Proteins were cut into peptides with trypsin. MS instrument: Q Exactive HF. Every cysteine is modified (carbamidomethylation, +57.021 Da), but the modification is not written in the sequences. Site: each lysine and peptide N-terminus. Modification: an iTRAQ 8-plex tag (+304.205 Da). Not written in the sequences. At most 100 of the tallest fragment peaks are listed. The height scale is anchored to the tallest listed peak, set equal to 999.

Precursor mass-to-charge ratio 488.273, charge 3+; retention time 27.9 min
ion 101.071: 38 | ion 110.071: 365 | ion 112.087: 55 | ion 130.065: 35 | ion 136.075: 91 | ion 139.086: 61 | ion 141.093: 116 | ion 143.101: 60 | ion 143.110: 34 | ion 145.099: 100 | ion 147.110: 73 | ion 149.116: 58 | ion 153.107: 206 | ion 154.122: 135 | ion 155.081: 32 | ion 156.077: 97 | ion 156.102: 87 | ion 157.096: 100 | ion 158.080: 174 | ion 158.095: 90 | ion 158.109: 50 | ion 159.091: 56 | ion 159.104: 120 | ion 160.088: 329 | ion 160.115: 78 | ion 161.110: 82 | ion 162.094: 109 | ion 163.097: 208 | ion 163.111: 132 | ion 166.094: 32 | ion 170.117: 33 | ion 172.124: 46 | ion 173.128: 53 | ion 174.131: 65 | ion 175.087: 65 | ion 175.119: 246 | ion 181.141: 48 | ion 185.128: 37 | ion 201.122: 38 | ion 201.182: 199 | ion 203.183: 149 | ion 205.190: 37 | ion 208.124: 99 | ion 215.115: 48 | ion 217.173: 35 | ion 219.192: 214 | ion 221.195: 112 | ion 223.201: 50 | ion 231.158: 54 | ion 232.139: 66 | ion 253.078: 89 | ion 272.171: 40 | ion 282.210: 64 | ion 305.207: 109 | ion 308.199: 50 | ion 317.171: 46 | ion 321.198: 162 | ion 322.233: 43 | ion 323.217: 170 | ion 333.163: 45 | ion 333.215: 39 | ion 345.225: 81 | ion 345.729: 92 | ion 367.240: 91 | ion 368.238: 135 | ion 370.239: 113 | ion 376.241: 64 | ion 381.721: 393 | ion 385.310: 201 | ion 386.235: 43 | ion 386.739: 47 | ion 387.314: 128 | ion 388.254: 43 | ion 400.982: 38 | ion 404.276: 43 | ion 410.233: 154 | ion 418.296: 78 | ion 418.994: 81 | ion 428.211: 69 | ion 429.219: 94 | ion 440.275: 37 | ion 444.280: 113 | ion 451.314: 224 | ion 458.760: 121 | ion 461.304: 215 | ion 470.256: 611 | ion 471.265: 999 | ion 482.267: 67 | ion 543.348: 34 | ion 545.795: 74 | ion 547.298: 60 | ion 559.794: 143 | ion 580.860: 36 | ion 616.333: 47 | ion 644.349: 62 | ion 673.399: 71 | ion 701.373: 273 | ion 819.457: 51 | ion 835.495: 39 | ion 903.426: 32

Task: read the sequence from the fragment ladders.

The precursor ion at m/z 488.273 carries charge 3+, so its neutral mass is 1461.797 Da.

y-ion series, C-terminus onward, starting at 19.018 (water plus a proton):
y1 175.119: +156.101 = R
y2 232.139: +57.020 = G
y3 345.225: +113.086 = L/I
y 547.298: +202.073 = maybe A + M, or D + S; order not shown
y 644.349: +97.051 = P
y 701.373: +57.024 = G
y 903.426: +202.053 = maybe D + S; order not shown
Last y ion to MH+: 559.38 = maybe R + V, after taking off the terminal +304.21; order not shown

Starting from a proton (1.007), the b series reads from the N-terminus:
b1 461.304: +460.297 = R with the terminal +304.21
b 819.457: +358.153 = a gap of unknown composition

Across the two ladders, b 461.304 to the complement of y 903.426: 99.08 = V

These steps get as far as RV[202.053 Da]GP[202.073 Da]LGR, leaving the gaps open. Each L may be isoleucine.

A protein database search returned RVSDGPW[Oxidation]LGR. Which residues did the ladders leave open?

SD accounts for the 202.053 gap (calc. 202.059).
W[Oxidation] accounts for the 202.073 gap (calc. 202.074).
Peptide mass: 1461.800 Da (calculated).

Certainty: probable, 85%
Matched peaks:
175.119 → y1
232.139 → y2
345.225 → y3
547.298 → y4
644.349 → y5
701.373 → y6
903.426 → y8
461.304 → b1
231.158 → b1^2
381.721 → b4^2
819.457 → b5
410.233 → b5^2
458.760 → b6^2
559.794 → b7^2
616.333 → b8^2
158.095 → y1-NH3
215.115 → y2-NH3
543.348 → b2-NH3
482.267 → p-H2O^3
112.087 → imm(R-NH3)
159.091 → imm(W)